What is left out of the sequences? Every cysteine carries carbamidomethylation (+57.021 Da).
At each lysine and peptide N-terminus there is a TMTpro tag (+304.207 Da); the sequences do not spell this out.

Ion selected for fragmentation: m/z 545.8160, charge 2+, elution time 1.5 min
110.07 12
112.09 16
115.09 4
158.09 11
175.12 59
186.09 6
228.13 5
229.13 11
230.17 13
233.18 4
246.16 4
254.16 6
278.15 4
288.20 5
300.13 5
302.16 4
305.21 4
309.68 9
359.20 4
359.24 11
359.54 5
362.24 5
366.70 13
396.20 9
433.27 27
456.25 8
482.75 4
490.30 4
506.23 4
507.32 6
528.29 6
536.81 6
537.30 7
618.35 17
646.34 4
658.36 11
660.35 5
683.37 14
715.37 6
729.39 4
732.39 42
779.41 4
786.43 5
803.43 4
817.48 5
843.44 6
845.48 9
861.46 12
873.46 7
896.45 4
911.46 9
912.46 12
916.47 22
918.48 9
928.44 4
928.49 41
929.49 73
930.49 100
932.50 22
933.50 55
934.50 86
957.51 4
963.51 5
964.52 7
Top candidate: GAGGGGALAR 99%
Mods: only the fixed ones | Error: -3.8 ppm | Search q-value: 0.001 | Protein match: Latent-transforming growth factor beta-binding protein 3 (LTBP3, Q9NS15) | Position in protein: 50-59 | Taxon: Homo sapiens | Observed mass: 1089.617 Da
Fragment ions:
* 112.09 = immonium R-17
* 158.09 = y1-17
* 175.12 = y1
* 186.09 = AGG internal
* 229.13 = y2-17
* 246.16 = y2
* 305.21 = tag ion
* 359.24 = y3
* 362.24 = b1
* 433.27 = b2
* 490.30 = b3
* 536.81 = precursor-18^2
* 537.30 = precursor-17^2
* 658.36 = y8
* 729.39 = y9
* 732.39 = b7
* 817.48 = a8
* 845.48 = b8

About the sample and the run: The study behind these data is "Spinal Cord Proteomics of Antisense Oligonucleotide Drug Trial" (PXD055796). Sampled organism(s): Homo sapiens. Sample details: run type: fraction series; material: spinal cord tissue; extract: high-pH reversed-phase peptide fraction; fraction: 57. Digest: trypsin. Recorded with HCD fragmentation (instrument: Orbitrap Astral).